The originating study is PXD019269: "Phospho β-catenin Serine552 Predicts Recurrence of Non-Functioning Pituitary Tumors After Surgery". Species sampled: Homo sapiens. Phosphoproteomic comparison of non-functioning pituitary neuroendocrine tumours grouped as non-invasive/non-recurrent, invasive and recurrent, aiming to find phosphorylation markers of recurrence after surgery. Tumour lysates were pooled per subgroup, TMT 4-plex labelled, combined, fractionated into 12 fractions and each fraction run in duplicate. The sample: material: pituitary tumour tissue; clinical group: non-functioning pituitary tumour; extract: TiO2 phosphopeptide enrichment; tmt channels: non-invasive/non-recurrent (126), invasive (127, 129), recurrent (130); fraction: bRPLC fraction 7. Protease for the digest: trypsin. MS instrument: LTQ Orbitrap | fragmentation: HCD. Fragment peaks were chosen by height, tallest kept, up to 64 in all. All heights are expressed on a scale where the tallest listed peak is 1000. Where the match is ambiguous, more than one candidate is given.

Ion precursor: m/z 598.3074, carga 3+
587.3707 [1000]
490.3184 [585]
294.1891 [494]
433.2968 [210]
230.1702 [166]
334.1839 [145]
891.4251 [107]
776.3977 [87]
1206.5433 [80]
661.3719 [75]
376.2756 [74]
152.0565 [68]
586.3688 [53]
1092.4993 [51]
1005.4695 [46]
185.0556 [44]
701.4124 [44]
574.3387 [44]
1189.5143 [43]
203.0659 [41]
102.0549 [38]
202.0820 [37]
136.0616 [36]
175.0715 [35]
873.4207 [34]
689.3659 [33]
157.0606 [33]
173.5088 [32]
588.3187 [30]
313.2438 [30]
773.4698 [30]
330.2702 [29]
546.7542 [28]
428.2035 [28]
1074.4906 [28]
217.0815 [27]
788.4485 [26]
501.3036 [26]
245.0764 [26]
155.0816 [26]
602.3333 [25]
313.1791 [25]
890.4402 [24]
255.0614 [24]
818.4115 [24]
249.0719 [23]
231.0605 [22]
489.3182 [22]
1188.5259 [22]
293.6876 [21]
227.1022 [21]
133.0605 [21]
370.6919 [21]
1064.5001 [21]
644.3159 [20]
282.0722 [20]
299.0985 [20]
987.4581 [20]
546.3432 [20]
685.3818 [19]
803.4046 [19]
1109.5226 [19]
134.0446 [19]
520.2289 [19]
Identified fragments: 155.0816 (PG internal), 175.0715 (a2), 185.0556 (b2-18), 202.0820 (NS internal), 203.0659 (b2), 230.1702 (whole tag), 231.0605 (DD internal), 294.1891 (y4^2+), 376.2756 (y1), 433.2968 (y2), 490.3184 (y3), 546.3432 (STK[+229.1629] internal), 546.7542 (b8^2+), 574.3387 (TK[+229.1629]D internal), 587.3707 (y4), 588.3187 (K[+229.1629]DD internal), 661.3719 (b4), 689.3659 (TK[+229.1629]DD internal), 701.4124 (y5), 776.3977 (b5), 788.4485 (y6), 873.4207 (b6-18), 891.4251 (b6), 987.4581 (b7-18), 1005.4695 (b7), 1064.5001 (a8), 1074.4906 (b8-18), 1092.4993 (b8), 1188.5259 (b9-18), 1189.5143 (b9-17), 1206.5433 (b9)
Peptide candidates:
* DSTK[+229.1629]DDNSNPGGK[+229.1629] [0.99]
Modified residues: a TMT 6/10/11-plex tag on K4 and a TMT 6/10/11-plex tag on K13
Matched intensity: 78%
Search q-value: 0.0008
Precursor neutral mass: 1791.900 Da